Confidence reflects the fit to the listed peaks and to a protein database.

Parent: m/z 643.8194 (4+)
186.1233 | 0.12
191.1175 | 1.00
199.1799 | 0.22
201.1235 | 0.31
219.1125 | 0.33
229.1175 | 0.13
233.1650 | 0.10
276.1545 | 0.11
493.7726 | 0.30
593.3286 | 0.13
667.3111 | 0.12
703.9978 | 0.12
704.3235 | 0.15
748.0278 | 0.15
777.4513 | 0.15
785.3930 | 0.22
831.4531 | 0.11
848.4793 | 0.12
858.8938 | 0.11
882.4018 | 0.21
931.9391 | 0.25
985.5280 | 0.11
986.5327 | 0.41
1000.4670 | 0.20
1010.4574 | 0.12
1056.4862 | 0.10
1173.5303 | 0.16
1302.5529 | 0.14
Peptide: AFIIQHFADKVEYQC(cam)EGFLEK, probability 90%
Mods: carbamidomethylation on C15
Precursor error: +0.7 ppm
Explained intensity: 60%
Protein's organism: Homo sapiens
Precursor neutral mass: 2571.248 Da
Annotated peaks: 191.1175 (a(2)+); 201.1235 (int VE-CO); 219.1125 (b(2)+); 229.1175 (int VE); 276.1545 (y(2)+); 593.3286 (y(5)+); 667.3111 (y(16)+++); 785.3930 (y(19)+++); 882.4018 (y(7)+); 931.9391 (y(15)++); 1000.4670 (y(16)++); 1010.4574 (y(8)+); 1173.5303 (y(9)+); 1302.5529 (y(10)+)

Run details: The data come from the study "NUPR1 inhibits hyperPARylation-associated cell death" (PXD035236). The material is from Homo sapiens. Experimental condition: strain: MiaPaCa-2; material: cell lysate immunoprecipitate; genotype: Flag-NUPR1 overexpression; treatment: control (complete DMEM); time: 24 h; extract: anti-Flag immunoprecipitation. For digestion, trypsin was used. Acquisition details: instrument Q Exactive Plus, fragmentation HCD.